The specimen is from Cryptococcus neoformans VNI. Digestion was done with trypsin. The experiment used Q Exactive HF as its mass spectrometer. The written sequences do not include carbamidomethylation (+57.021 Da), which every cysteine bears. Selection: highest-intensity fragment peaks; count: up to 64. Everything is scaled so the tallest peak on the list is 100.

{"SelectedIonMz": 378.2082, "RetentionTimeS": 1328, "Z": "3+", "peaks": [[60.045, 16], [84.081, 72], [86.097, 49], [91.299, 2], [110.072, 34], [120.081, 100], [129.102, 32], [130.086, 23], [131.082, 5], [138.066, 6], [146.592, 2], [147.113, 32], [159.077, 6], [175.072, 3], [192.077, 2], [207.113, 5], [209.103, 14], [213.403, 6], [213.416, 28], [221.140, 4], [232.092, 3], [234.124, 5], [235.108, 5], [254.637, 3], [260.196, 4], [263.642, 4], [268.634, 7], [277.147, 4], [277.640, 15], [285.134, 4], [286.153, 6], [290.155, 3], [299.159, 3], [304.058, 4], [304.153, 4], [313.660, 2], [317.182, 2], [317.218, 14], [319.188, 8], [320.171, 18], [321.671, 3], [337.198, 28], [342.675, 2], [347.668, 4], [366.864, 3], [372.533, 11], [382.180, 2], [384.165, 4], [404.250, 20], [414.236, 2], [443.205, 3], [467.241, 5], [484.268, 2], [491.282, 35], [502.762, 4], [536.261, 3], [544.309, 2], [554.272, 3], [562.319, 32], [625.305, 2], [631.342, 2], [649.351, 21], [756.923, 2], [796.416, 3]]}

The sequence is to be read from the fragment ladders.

The precursor has m/z 378.2082 and charge 3+, which gives a neutral mass of 1131.603 Da.

For the y series, read from the C-terminus and start from water plus a proton (19.018):
y1 147.113: +128.095 = K
y2 260.196: +113.083 = L/I
y3 317.218: +57.022 = G
y4 404.250: +87.032 = S
y5 491.282: +87.032 = S
y6 562.319: +71.037 = A
y7 649.351: +87.032 = S
y8 796.416: +147.065 = F
Beyond the last y ion, up to the whole peptide (MH+): 336.19 = a gap (residues unknown)

b ladder as read from the N-terminus, with a proton (1.007) as the base:
b(n) 337.198: +336.191 = a gap (residues unknown)
b(n) 484.268: +147.070 = F

Combined: [336.191]FSASSGLK. These steps give only the mass of each gap. Each L may be isoleucine.

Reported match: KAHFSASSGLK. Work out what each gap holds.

336.191 Da is KAH, whose residues add up to 336.191.
Peptide mass: 1131.604 Da (calculated).

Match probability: 99%
Ion assignments: 120.081 Imm-F, 84.081 Imm-K-NH3, 86.097 Imm-L/I, 491.282 y5+, 110.072 Imm-H, 129.102 y1-H2O+, 147.113 y1+, 562.319 y6+, 337.198 b3+, 130.086 y1-NH3+, 649.351 y7+, 404.250 y4+, 320.171 b3-NH3+, 60.045 Imm-S, 277.640 b5-NH3++, 317.218 y3+, 209.103 int(AH), 372.533 parent-NH3+++, 319.188 b3-H2O+, 286.153 b5++, 159.077 int(SA), 234.124 b4-NH3++, 207.113 int(FS-CO), 467.241 y9++, 131.082 int(SA-CO), 235.108 int(FS), 277.147 b5-H2O++, 260.196 y2+, 502.762 y10++, 285.134 int(HF), 443.205 int(AHFS), 175.072 int(SS), 321.671 b6++, 796.416 y8+, 554.272 b5-NH3+, 232.092 int(SSG), 484.268 b4+, 631.342 y7-H2O+, 544.309 y6-H2O+, 625.305 b6-NH3+